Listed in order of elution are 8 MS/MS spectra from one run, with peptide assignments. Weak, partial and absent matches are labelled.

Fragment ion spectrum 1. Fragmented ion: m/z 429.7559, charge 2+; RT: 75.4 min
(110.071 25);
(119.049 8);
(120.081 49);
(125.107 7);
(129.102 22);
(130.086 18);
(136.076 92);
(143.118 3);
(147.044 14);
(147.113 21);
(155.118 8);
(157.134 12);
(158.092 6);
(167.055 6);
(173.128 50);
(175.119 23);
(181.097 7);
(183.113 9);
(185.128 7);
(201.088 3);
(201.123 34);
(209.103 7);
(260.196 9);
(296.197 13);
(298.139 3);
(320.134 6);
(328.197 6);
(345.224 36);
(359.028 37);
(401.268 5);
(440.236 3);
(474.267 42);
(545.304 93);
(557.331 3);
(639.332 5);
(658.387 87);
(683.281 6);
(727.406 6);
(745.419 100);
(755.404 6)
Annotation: 175.119 y1 +R, 345.224 y3 +GI, 474.267 y4 +E, 545.304 y5 +A, 658.387 y6 +L, 745.419 y7 +S, 201.123 b2 +LS, 158.092 y1-NH3, 328.197 y3-NH3, 727.406 y7-H2O, 183.113 b2-H2O, 296.197 b3-H2O, 173.128 a2, 157.134 internal LA-CO, 185.128 internal LA, 201.088 internal AE
Match: LSLAEGIR (confidence 99%)
Bonds covered: 6 of 7 | Measured neutral mass: 857.497 Da

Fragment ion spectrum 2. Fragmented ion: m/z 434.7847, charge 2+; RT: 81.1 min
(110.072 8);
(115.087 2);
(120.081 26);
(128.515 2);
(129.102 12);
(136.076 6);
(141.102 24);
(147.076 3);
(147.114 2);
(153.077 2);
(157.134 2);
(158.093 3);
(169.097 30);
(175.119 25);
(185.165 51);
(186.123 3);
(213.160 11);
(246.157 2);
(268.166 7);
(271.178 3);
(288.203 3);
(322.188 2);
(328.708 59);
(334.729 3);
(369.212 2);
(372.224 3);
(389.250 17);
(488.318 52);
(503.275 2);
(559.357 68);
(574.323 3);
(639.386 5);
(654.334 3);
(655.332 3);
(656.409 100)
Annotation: 175.119 y1 +R, 288.203 y2 +L, 389.250 y3 +T, 488.318 y4 +V, 559.357 y5 +A, 656.409 y6 +P, 328.708 y6(2+), 213.160 b2 +VL, 158.093 y1-NH3, 271.178 y2-NH3, 372.224 y3-NH3, 639.386 y6-NH3, 185.165 a2, 141.102 internal PA-CO, 169.097 internal PA, 268.166 internal PAV, 369.212 internal PAVT
Match: VLPAVTLR (confidence 98%)
Bonds covered: 6 of 7 | Measured neutral mass: 867.555 Da

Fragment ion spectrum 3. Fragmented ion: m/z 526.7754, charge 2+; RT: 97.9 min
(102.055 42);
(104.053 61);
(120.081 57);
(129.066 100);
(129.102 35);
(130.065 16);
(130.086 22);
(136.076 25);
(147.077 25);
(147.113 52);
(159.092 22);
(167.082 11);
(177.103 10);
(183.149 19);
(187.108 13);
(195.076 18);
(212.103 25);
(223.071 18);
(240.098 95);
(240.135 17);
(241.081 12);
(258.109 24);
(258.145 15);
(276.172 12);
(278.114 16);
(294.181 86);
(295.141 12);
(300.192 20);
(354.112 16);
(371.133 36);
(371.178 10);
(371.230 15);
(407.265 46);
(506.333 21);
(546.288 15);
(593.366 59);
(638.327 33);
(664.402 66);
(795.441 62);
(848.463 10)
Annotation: -
Match: not identified
Measured neutral mass: 1051.536 Da

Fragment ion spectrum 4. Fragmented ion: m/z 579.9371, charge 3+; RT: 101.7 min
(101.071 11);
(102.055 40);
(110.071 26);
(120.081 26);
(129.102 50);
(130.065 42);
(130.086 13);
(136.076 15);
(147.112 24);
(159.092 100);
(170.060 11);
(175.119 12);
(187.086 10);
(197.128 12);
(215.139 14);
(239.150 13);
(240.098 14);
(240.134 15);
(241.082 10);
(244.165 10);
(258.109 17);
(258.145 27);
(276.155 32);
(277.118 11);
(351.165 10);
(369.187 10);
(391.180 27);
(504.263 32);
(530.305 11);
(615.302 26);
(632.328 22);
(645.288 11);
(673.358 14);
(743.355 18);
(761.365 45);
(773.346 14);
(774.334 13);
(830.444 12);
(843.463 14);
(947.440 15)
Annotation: 147.112 y1 +K, 276.155 y2 +E, 391.180 y3 +D, 504.263 y4 +L, 632.328 y5 +Q, 761.365 y6 +E, 947.440 y7 +W, 129.102 y1-H2O, 130.086 y1-NH3, 258.145 y2-H2O, 187.086 y3-H2O(2+), 615.302 y5-NH3, 743.355 y6-H2O, 239.150 b2-H2O, 240.134 b2-NH3, 645.288 b5-NH3, 773.346 b6-H2O, 774.334 b6-NH3, 101.071 a1, 240.098 internal EQ-H2O, 258.109 internal EQ, 277.118 internal FE, 102.055 imm. E, 120.081 imm. F, 159.092 imm. W
Match: QKFEEEWEQLDEK (confidence 99%)
Bonds covered: 7 of 12 | Measured neutral mass: 1736.789 Da

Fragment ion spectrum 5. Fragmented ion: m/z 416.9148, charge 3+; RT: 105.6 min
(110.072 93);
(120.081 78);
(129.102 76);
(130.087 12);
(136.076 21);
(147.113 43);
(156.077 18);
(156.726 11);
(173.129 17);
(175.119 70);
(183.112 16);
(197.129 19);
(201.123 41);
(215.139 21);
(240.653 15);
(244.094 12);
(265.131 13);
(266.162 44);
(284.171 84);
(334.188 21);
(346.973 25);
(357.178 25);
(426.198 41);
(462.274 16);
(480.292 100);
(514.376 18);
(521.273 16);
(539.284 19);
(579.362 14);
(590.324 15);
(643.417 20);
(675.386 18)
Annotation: 147.113 y1 +K, 284.171 y2 +H, 480.292 y4 +PV, 240.653 y4(2+), 579.362 y5 +V, 244.094 b2 +QD, 357.178 b3 +I, 129.102 y1-H2O, 130.087 y1-NH3, 266.162 y2-H2O, 539.284 b5-H2O, 334.188 internal PVH, 110.072 imm. H
Match: QDIISLVPVHK (confidence 95%)
Bonds covered: 6 of 10 | Measured neutral mass: 1247.723 Da

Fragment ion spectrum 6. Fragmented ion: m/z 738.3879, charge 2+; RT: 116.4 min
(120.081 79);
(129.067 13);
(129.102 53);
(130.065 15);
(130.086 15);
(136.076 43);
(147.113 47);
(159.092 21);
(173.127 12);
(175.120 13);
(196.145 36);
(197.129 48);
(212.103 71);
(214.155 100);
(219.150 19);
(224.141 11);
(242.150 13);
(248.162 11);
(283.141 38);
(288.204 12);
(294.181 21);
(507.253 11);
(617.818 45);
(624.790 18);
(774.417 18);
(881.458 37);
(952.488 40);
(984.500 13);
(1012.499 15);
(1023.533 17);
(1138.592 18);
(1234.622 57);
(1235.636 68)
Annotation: -
Match: no confident match
Measured neutral mass: 1474.761 Da

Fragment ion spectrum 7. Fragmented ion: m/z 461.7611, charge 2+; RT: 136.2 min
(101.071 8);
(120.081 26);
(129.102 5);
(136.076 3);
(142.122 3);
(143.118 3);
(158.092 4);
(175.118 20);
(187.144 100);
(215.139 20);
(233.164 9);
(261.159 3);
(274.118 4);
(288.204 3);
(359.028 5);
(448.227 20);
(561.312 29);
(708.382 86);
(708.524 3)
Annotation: 175.118 y1 +R, 448.227 y3 +SW, 561.312 y4 +L, 708.382 y5 +F, 215.139 b2 +TL, 158.092 y1-NH3, 187.144 a2, 233.164 internal LF-CO, 261.159 internal LF, 274.118 internal SW, 120.081 imm. F
Match: TLFLSWR (confidence 70%)
Measured neutral mass: 921.508 Da

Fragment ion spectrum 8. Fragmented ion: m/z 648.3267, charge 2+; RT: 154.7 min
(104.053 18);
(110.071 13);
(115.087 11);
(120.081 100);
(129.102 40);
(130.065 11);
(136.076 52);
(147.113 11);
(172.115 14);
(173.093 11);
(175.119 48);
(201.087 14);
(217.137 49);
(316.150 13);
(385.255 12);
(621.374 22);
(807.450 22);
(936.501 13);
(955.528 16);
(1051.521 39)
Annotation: -
Match: no peptide assigned
Measured neutral mass: 1294.639 Da

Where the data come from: Proteins were digested with trypsin. Instrument of acquisition: Q Exactive.